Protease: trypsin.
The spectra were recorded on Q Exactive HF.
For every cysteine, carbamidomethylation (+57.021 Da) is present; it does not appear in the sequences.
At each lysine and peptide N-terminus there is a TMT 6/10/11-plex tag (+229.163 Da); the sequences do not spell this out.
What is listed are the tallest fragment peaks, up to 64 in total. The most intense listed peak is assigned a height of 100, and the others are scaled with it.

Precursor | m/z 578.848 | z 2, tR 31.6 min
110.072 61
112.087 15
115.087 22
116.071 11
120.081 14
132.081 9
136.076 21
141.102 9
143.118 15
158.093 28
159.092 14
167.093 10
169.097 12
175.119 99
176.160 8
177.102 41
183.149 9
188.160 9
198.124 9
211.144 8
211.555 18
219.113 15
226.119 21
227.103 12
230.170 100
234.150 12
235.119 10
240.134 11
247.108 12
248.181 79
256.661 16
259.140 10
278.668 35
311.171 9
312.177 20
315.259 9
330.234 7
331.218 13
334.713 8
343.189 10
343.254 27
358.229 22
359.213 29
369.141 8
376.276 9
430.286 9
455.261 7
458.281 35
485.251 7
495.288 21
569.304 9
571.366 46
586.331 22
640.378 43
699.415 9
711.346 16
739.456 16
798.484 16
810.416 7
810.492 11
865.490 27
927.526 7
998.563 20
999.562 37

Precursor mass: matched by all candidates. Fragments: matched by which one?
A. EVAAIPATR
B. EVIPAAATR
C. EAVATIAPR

Answer: B

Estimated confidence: 99%
Annotated peaks:
- 175.12: y1
- 586.33: y6
- 699.42: y7
- 798.48: y8
- 359.21: b1
- 458.28: b2
- 571.37: b3
- 739.46: b5
- 810.49: b6
- 158.09: y1-NH3
- 259.14: y2-NH3
- 569.30: y6-NH3
- 331.22: a1
- 430.29: a2
- 240.13: internal PAA
- 311.17: internal PAAA
- 112.09: immonium R-NH3
- 230.17: cleaved tag